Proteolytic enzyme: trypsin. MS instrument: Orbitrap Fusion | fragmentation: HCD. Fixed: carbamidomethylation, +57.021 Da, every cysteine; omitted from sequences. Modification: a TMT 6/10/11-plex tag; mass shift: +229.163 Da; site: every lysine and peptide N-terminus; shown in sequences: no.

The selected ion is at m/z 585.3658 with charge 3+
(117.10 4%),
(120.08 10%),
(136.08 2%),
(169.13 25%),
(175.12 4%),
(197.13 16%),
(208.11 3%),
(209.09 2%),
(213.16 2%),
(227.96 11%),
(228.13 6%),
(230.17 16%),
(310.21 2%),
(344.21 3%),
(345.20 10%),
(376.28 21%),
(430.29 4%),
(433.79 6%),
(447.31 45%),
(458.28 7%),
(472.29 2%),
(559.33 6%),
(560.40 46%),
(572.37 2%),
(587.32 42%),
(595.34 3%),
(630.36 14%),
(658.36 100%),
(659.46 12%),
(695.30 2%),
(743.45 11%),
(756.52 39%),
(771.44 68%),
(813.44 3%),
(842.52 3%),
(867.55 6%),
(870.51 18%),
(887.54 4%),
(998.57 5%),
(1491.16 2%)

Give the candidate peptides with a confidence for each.
DLEAIVQPVIAK (99%)

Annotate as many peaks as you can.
{"y1": 376.28, "y2": 447.31, "y3": 560.40, "y4": 659.46, "y5": 756.52, "b1": 345.20, "b2": 458.28, "b3": 587.32, "b4": 658.36, "b5": 771.44, "b6": 870.51, "b7": 998.57, "y6-NH3": 867.55, "a2": 430.29, "a3": 559.33, "a4": 630.36, "a5": 743.45, "a6": 842.52, "int PV-CO": 169.13, "int PV": 197.13, "int IV": 213.16, "int VQ": 228.13, "int PVI": 310.21, "tag ion": 230.17}

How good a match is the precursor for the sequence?
theoretical_mz=585.3658; error=0.0 ppm.

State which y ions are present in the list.
y1, y2, y3, y4 and y5.